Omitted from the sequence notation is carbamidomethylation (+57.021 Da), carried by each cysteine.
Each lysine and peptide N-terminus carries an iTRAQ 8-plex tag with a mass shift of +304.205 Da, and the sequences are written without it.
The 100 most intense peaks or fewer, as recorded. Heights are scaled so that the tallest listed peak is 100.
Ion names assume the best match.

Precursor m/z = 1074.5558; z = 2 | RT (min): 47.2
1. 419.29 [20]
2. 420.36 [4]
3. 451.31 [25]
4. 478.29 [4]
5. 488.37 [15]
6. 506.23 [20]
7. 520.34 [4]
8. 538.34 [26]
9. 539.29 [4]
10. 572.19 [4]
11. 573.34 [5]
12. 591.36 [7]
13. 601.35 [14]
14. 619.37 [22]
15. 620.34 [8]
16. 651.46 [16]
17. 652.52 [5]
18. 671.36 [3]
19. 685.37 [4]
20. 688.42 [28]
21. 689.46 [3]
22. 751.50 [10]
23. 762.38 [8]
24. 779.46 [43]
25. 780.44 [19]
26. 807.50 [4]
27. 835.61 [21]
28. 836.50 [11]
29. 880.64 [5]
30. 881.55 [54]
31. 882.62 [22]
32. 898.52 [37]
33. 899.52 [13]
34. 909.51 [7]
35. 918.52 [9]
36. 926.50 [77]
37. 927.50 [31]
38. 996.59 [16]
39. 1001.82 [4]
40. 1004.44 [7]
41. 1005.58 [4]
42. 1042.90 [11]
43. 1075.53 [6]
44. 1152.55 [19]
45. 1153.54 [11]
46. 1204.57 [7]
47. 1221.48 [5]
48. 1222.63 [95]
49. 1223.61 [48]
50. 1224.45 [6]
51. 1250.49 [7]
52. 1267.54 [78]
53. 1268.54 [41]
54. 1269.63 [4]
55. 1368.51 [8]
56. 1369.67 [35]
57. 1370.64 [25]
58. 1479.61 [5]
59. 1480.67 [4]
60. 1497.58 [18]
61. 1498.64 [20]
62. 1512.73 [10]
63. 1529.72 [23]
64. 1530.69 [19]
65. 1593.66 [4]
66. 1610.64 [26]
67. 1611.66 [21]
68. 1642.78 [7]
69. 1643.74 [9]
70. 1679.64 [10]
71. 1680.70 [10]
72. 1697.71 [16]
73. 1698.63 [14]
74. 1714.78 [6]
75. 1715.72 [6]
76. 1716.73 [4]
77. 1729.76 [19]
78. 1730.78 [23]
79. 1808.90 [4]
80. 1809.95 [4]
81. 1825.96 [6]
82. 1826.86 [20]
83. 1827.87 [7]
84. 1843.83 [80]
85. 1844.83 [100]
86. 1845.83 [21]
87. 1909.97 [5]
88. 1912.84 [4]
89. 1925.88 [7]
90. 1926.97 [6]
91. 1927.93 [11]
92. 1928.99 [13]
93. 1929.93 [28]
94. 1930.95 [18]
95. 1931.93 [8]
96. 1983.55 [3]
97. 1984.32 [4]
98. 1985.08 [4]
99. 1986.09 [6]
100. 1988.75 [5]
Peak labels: 451.31 -> y1 | 538.34 -> y2 | 651.46 -> y3 | 780.44 -> y4 | 881.55 -> y5 | 996.59 -> y6 | 1222.63 -> y8 | 1369.67 -> y9 | 685.37 -> y9++ | 1529.72 -> y10 | 1642.78 -> y11 | 1729.76 -> y12 | 419.29 -> b1 | 506.23 -> b2 | 619.37 -> b3 | 779.46 -> b4 | 926.50 -> b5 | 1152.55 -> b7 | 1267.54 -> b8 | 1368.51 -> b9 | 1497.58 -> b10 | 1610.64 -> b11 | 1697.71 -> b12 | 520.34 -> y2-H2O | 1204.57 -> y8-H2O | 1512.73 -> y10-NH3 | 488.37 -> b2-H2O | 601.35 -> b3-H2O | 762.38 -> b4-NH3 | 909.51 -> b5-NH3 | 1250.49 -> b8-NH3 | 1479.61 -> b10-H2O | 1593.66 -> b11-NH3 | 478.29 -> a2 | 591.36 -> a3 | 898.52 -> a5 | 420.36 -> b1 iso1 | 539.29 -> y2 iso1 | 620.34 -> b3 iso1 | 652.52 -> y3 iso1 | 882.62 -> y5 iso1 | 927.50 -> b5 iso1 | 1153.54 -> b7 iso1 | 1223.61 -> y8 iso1 | 1268.54 -> b8 iso1 | 1370.64 -> y9 iso1 | 1498.64 -> b10 iso1 | 1530.69 -> y10 iso1 | 1611.66 -> b11 iso1 | 1698.63 -> b12 iso1 | 1730.78 -> y12 iso1
Leading candidate: NSLCFPEDTEISK
Estimated confidence: very high, 99%
Other contenders: n/a
Precursor error: -2.8 ppm

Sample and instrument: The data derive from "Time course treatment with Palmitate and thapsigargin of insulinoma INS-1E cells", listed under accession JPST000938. Source organism: Rattus rattus. Experimental condition: material: INS-1E insulinoma cells; strain: INS-1E. Digestion protease: trypsin. Spectra from LTQ Orbitrap Velos, fragmentation method CID. Fragment tolerance: 0.5 m/z.